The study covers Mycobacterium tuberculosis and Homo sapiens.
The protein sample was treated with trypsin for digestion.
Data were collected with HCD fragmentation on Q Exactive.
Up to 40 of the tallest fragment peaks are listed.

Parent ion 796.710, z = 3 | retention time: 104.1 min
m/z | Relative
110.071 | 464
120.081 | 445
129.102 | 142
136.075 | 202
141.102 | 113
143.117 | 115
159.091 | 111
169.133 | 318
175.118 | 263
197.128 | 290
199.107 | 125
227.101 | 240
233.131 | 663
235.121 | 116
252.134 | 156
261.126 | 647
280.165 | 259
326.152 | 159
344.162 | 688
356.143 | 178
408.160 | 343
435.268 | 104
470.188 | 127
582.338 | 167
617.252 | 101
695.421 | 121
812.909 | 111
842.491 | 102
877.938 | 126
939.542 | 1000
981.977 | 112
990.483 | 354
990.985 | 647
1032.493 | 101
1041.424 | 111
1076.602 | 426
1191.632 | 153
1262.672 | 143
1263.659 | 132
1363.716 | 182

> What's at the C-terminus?
Residue: arginine (R).

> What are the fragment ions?
110.071 H immonium | 120.081 F immonium | 175.118 y_1 | 435.268 y_3 | 582.338 y_4 | 695.421 y_5 | 842.491 y_6 | 939.542 y_7 | 1076.602 y_8 | 1191.632 y_9 | 1262.672 y_10

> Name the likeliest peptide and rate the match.
1. CSRM(+15.99)EPRFCADHPFLFFIR, 0.99

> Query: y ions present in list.
y1, y3, y4, y5, y6, y7, y8, y9 and y10.

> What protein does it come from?
Serpin B8 (SERPINB8, P50452, Homo sapiens), residues 340 to 358.

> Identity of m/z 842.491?
mz=842.491; ion=y_6; description=the last 6 residues (FLFFIR), charge 1+